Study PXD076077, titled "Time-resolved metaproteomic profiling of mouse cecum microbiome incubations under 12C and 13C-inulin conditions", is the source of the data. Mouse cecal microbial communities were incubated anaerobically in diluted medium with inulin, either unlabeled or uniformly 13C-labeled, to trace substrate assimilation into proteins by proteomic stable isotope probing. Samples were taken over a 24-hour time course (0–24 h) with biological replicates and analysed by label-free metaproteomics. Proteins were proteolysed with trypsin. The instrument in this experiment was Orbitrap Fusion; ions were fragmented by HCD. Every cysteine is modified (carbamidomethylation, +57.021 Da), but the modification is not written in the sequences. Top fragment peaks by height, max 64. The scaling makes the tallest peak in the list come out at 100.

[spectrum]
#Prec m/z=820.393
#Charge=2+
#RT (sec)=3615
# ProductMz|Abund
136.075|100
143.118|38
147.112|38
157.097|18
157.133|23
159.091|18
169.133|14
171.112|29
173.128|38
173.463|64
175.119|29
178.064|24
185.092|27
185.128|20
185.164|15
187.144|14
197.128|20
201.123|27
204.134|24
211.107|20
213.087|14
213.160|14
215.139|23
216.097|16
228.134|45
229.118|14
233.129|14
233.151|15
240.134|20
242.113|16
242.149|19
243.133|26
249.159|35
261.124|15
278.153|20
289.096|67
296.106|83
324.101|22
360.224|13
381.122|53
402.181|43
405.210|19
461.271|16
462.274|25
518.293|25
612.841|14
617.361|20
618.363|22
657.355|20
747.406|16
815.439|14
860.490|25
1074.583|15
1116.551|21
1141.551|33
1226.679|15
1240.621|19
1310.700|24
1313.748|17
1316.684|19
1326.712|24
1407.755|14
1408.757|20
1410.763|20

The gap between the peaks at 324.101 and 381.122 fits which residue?
Gap: 57.021 | Match: glycine (G) | Residue mass: 57.021

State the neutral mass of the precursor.
With 1.00728 as the proton mass, (m/z − 1.00728) × 2 = 1638.771 Da.

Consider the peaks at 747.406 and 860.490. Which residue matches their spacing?
The observed gap, 113.084, agrees with the residue mass of leucine or isoleucine (L/I), 113.084.

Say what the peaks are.
147.112 = y1 +K, 278.153 = y2 +M, 462.274 = y4 +AI, 618.363 = y6 +GV, 747.406 = y7 +E, 860.490 = y8 +L, 1074.583 = y10 +DV, 1316.684 = y13 +GAN, 324.101 = b2 +CY, 381.122 = b3 +G, 261.124 = y2-NH3, 296.106 = a2, 228.134 = int(GVA), 136.075 = imm(Y)

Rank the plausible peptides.
#1 CYGANDVLEGVAIMK (very high)

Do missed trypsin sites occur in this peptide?
It has none.

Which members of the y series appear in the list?
y1, y2, y4, y6, y7, y8, y10 and y13.

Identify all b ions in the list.
b2 and b3.

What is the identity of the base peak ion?
m/z 136.075 is imm(Y): the immonium ion of tyrosine.